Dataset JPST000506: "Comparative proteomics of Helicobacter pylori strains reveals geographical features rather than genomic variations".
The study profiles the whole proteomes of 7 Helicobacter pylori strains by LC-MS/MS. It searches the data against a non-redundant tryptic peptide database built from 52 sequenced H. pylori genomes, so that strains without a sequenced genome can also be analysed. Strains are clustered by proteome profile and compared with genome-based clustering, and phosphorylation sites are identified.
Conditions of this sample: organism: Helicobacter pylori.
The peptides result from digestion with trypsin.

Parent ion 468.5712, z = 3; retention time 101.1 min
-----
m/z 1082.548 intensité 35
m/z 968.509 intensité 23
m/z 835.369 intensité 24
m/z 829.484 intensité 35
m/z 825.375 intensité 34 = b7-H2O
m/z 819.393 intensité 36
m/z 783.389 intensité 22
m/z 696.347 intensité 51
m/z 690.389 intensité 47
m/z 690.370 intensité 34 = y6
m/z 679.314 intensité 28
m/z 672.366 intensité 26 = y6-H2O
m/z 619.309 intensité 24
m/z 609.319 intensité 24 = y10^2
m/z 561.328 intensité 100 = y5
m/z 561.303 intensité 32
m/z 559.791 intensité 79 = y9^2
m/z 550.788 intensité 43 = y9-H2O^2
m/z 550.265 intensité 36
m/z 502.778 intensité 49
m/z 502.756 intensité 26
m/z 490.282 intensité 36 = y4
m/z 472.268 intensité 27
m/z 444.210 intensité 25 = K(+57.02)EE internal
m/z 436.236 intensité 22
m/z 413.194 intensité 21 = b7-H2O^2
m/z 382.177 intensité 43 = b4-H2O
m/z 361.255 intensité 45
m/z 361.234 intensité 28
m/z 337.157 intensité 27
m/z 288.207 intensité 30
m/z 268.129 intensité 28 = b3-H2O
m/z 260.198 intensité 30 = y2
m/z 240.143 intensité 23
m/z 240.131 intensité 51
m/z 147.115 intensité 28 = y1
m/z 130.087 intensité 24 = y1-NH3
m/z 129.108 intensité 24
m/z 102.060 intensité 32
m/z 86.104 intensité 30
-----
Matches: {"EGVNK(+57.02)EEAETIK": "40%", "EGVNKE(+57.02)EAETIK": "30%"}
Precursor neutral mass: 1402.692 Da